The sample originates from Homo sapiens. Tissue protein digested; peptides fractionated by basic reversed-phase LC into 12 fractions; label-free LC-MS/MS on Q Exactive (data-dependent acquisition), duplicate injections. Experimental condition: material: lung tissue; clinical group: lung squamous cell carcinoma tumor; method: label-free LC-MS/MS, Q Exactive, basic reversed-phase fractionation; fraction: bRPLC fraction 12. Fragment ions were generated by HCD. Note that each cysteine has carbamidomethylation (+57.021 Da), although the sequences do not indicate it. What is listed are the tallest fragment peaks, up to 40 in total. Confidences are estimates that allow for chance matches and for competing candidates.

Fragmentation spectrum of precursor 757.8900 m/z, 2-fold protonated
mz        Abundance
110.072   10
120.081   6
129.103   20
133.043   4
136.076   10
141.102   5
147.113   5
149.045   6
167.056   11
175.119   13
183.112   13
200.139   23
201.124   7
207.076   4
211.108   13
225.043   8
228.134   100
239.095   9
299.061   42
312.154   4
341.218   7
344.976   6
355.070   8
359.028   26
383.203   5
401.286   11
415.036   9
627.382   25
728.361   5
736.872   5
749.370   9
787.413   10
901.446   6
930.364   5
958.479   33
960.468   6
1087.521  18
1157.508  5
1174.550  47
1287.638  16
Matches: {"INISEGNCPERII": "probable, 90%"}
Modified residues: only the fixed ones; Molecular formula: C63H107N19O22S; Theoretical neutral mass: 1513.7559 Da; Mass error: +6.3 ppm; Share of listed intensity explained: 60%; Backbone bonds with an ion: 7 of 12; Observed mass: 1513.765 Da
Explained peaks:
C(cam) immonium	133.04
int. IS-18	183.11
a2	200.14
int. IS	201.12
b2-17	211.11
b2	228.13
b3	341.22
int. PER	383.20
y3	401.29
y5	627.38
b7	728.36
precursor-17(2+)	749.37
y6	787.41
y8	958.48
y9	1087.52
y10	1174.55
y11	1287.64